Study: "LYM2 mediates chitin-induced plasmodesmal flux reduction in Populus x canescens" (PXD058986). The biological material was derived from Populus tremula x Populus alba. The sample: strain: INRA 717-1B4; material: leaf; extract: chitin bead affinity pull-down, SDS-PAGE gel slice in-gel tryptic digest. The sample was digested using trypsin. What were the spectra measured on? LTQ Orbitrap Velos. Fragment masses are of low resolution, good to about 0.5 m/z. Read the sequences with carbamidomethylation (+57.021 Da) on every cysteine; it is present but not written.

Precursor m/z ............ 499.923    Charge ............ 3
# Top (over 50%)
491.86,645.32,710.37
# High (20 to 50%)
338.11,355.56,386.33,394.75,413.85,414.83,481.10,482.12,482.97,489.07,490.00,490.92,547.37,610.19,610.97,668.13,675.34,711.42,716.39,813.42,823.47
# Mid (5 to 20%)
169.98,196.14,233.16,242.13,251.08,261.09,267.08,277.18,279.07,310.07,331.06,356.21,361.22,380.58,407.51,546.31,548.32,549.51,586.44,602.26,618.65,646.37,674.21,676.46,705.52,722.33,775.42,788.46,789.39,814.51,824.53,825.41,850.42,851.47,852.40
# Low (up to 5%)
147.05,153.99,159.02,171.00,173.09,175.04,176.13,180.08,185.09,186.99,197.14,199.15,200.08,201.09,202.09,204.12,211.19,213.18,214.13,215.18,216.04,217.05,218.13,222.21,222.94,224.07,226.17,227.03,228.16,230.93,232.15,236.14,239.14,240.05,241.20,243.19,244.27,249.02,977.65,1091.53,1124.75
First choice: YDKNPGLYSELAK - 0.99
Monoisotopic mass: 1496.7511 Da
Bond coverage: 9 of 12
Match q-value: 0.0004
Neutral mass: 1496.747 Da
Order not shown by the fragments: P5-G6, S9-E10, L11-A12
Annotated peaks: 147.05 (y1), 204.12 (b3^2), 251.08 (a2), 279.07 (b2), 331.06 (y3), 338.11 (b6^2), 355.56 (y6^2), 394.75 (b7^2), 407.51 (y11^3 or b3), 546.31 (y10^2), 547.37 (y5), 548.32 (y5 iso1), 610.19 (y11^2), 668.13 (y12^2), 675.34 (b6), 710.37 (y6), 711.42 (y6 iso1), 788.46 (b7), 789.39 (b7 iso1), 823.47 (y7), 824.53 (y7 iso1), 977.65 (y9), 1091.53 (y10)